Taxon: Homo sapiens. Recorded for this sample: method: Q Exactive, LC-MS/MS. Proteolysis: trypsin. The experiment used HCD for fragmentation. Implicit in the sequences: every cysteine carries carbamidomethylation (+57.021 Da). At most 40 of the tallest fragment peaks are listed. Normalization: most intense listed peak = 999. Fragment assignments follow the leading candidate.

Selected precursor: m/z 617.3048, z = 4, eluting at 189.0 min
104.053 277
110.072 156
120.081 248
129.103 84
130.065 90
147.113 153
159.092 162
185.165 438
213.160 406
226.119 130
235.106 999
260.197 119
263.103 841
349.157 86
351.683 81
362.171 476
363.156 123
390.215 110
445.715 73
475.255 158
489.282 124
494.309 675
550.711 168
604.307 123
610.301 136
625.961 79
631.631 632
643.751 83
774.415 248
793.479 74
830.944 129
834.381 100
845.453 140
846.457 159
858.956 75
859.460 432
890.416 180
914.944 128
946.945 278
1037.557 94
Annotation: y1 at 147.11, y2 at 260.20, y4 at 494.31, y6 at 793.48, y13++ at 834.38, y15++ at 946.95, y15+++ at 631.63, b2 at 263.10, b3 at 362.17, b4 at 475.26, y1-H2O at 129.10, y15-CH4SO++ at 914.94, a2 at 235.11, int VL-CO at 185.17, int VL at 213.16, int PQ at 226.12, imm. M at 104.05, imm. H at 110.07, imm. F at 120.08, imm. W at 159.09
Matches:
* DFVLVPQMSQHM(+15.99)EDWIPHLK	0.60
* DFVLVPQM(+15.99)SQHMEDWIPHLK	0.40
Localization is not certain.
Protein: Bifunctional epoxide hydrolase 2 (EPHX2, P34913)
Taxon: Homo sapiens
Precursor neutral mass: 2465.190 Da